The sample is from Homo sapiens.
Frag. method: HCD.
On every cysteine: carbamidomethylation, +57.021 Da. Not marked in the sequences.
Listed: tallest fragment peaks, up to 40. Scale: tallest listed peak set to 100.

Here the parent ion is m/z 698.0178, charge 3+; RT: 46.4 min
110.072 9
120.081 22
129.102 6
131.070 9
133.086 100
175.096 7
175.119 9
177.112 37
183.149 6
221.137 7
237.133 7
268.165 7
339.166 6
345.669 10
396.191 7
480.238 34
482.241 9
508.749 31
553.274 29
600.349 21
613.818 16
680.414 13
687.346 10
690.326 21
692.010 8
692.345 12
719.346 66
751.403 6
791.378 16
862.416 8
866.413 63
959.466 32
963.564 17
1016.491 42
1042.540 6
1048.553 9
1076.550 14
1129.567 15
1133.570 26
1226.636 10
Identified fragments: imm(H) = 110.07 | imm(F) = 120.08 | y1 = 175.12 | int. PLG = 268.17 | y6^2+ = 345.67 | y7^2+ = 396.19 | y9^2+ = 480.24 | b8^2+ = 482.24 | y10^2+ = 508.75 | y5 = 553.27 | y12^2+ = 613.82 | y13^2+ = 687.35 | y6 = 690.33 | prec-H2O^3+ = 692.01 | prec-NH3^3+ = 692.35 | b6 = 719.35 | y7 = 791.38 | y8 = 862.42 | b7 = 866.41 | y9 = 959.47 | y10 = 1016.49 | a9 = 1048.55 | b9 = 1076.55 | y11 = 1129.57 | b10 = 1133.57 | y12 = 1226.64
First choice: RTFQADFPLGPATHGGTYR, probability 99%
PTMs: none
Theoretical neutral mass: 2091.0286 Da
Error: +1.4 ppm
Intensity explained: 68%
Cleavages seen: 10 of 18
Residues the ladder does not order: R1-D6, G15-Y18